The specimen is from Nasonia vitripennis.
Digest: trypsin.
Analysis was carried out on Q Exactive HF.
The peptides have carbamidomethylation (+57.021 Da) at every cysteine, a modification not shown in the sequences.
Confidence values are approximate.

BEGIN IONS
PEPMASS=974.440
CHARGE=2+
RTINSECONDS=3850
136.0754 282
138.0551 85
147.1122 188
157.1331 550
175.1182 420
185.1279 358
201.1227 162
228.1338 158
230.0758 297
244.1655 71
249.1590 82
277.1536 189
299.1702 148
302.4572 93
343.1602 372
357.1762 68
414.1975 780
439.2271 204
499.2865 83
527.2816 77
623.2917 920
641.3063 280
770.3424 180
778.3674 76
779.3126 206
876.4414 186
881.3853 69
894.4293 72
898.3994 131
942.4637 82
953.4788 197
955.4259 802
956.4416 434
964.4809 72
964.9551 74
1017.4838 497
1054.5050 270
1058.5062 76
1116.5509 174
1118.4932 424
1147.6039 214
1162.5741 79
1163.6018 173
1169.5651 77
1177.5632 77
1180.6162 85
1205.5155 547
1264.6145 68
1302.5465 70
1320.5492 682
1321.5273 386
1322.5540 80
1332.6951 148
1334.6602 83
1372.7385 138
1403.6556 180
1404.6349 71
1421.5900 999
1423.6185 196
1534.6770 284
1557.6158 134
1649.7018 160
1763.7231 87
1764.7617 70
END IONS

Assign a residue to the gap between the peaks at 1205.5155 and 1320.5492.
The spacing of 115.0337 matches aspartate (D), whose residue mass is 115.0269.

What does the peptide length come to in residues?
16 residues in total.

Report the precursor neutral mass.
Take the m/z, subtract 1.00728, multiply what remains by 2, and you get 1946.865 Da.

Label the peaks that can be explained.
175.1182	y1
439.2271	y3
641.3063	y4
770.3424	y5
898.3994	y6
955.4259	y7
1118.4932	y8
1205.5155	y9
1320.5492	y10
1421.5900	y11
1534.6770	y12
1649.7018	y13
1763.7231	y14
185.1279	b2
299.1702	b3
414.1975	b4
527.2816	b5
623.2917	y4-H2O
881.3853	y6-NH3
1302.5465	y10-H2O
157.1331	a2
499.2865	a5
228.1338	internal IN
230.0758	internal ND
343.1602	internal IND
136.0754	immonium Y

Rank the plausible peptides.
AINDLTDSYGQEW[+15.9949]TYR [0.90]